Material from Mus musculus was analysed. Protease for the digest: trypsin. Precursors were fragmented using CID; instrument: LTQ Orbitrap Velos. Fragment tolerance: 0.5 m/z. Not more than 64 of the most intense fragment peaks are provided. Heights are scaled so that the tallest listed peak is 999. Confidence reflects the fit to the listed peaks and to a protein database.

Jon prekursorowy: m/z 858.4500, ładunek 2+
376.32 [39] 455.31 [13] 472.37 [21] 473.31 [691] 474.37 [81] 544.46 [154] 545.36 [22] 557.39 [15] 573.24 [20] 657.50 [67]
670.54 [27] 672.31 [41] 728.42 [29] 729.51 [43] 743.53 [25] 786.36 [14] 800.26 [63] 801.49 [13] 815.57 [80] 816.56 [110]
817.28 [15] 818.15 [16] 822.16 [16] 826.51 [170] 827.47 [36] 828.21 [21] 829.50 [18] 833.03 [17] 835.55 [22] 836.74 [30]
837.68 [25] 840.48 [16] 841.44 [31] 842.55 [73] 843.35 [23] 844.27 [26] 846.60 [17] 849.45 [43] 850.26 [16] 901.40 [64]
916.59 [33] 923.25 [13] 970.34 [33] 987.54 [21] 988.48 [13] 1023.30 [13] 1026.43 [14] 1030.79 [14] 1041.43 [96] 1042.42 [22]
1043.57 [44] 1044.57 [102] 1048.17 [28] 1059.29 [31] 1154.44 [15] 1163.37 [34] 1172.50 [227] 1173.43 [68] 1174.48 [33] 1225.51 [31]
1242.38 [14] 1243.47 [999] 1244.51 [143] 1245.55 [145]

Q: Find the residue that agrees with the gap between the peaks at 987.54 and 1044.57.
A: The interval measures 57.03 and matches glycine (G), residue mass 57.02.

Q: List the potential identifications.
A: C(+125.05)TGGEVGATSALAPK(+229.16), probability 99%

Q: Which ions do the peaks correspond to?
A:
* 376.32 = y1+
* 473.31 = y2+
* 474.37 = y2+ iso1
* 544.46 = y3+
* 657.50 = y4+
* 672.31 = b6+
* 728.42 = y5+
* 729.51 = b7+
* 800.26 = b8+
* 815.57 = y6+
* 849.45 = prec-H2O++
* 901.40 = b9+
* 916.59 = y7+
* 970.34 = b10-H2O+
* 987.54 = y8+
* 1041.43 = b11-H2O+
* 1042.42 = b11-H2O+ iso1
* 1044.57 = y9+
* 1059.29 = b11+
* 1172.50 = b12+
* 1173.43 = b12+ iso1
* 1225.51 = b13-H2O+
* 1243.47 = b13+
* 1244.51 = b13+ iso1

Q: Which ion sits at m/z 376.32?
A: m/z 376.32 is due to y1+, that is, the last residue (K), charge 1+.

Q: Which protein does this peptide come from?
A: Large ribosomal subunit protein uL11 (Rpl12, P35979), residues 17 to 31.

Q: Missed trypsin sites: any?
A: Missed cleavages: none.

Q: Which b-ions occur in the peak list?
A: b6, b7, b8, b9, b11, b12 and b13.